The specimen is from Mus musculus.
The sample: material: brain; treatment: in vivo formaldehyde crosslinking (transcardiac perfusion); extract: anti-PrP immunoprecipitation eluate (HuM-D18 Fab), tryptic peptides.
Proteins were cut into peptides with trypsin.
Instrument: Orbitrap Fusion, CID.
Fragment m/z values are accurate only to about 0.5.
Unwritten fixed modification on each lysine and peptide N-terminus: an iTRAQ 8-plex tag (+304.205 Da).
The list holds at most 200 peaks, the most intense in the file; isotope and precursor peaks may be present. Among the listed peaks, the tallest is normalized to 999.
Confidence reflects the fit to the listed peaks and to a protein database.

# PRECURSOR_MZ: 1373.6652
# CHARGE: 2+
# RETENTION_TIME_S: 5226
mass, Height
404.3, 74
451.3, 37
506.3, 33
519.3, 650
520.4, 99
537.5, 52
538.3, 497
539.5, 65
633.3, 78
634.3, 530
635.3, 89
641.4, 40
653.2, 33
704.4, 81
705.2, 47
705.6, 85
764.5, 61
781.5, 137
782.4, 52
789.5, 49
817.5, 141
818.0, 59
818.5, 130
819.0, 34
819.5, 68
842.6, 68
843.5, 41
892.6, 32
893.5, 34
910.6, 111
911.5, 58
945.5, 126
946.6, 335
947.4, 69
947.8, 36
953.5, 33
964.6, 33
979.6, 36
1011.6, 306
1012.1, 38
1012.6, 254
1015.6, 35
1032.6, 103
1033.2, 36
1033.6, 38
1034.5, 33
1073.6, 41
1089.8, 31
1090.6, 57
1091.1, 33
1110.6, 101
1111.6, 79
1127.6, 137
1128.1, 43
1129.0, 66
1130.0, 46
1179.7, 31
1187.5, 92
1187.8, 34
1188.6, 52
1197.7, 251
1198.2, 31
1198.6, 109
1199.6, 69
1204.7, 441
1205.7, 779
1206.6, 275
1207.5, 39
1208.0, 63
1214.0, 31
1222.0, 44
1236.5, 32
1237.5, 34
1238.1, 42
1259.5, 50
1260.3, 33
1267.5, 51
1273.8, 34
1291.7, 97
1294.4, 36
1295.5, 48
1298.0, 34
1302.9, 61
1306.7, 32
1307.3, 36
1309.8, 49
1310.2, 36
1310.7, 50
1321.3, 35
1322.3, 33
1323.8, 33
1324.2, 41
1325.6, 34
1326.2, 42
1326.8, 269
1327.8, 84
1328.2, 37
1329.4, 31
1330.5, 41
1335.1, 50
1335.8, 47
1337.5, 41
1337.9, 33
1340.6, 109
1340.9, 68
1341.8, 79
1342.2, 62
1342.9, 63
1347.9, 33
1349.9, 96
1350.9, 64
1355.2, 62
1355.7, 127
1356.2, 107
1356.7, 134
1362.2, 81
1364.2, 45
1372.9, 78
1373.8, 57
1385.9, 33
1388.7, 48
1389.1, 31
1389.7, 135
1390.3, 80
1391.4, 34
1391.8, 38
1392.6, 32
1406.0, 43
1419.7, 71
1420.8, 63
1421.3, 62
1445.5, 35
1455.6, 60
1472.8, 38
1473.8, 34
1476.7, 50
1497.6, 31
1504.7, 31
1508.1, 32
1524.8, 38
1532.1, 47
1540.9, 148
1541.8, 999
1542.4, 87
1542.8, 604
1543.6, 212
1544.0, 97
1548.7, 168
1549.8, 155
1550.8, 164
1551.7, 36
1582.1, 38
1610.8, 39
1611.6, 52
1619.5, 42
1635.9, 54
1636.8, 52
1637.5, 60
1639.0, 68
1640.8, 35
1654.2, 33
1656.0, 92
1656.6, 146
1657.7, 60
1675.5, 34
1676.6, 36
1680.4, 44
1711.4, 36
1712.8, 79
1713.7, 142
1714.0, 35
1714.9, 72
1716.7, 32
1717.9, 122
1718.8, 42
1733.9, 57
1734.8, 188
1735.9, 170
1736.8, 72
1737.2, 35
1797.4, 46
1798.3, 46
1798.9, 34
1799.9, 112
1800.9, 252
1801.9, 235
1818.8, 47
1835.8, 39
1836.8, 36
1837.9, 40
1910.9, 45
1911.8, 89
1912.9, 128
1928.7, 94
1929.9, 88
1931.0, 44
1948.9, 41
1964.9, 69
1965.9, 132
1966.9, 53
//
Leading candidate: VDNALQSGN[+0.9840]SQ[+0.9840]ESVTEQDSK, 0.85; else VDNALQSGN[+0.9840]SQESVTEQ[+0.9840]DSK, 0.05
Modifications: deamidation on N9 and deamidation on Q11
Elemental formula: C98[13C]14H184N30[15N]2O47
Monoisotopic mass: 2745.3402 Da
Backbone bonds with an ion: 16 of 19
Precursor neutral mass: 2745.316 Da
Residues whose order the peaks leave open: N3-A4, G8-N9, Q17-D18
Fragment matches, taking the likeliest candidate:
mz,ion
519.3,b2
1542.8,y11
538.3,y2
1204.7,b9
1011.6,y6
1326.8,y9
1197.7,y8
1801.9,y14
1543.6,y11 M+1
1735.9,b14
1550.8,b12 M+1
1549.8,b12
817.5,b5
781.5,y4
1965.9,b16
1912.9,y15-NH3
945.5,b6
1717.9,b14-H2O
910.6,y5
1032.6,b7
1110.6,y7
1291.7,b10
1911.8,y15-H2O
1327.8,y9 M+1
704.4,b4
1111.6,y7 M+1
404.3,b1
1736.8,b14 M+1
539.5,y2 M+1
764.5,y4-NH3
911.5,y5 M+1
1966.9,b16 M+1
782.4,y4 M+1
789.5,a5
705.2,b4 M+1
1524.8,y11-H2O
451.3,y1
1015.6,b7-NH3
1640.8,y12-NH3
893.5,y5-NH3
1179.7,y8-H2O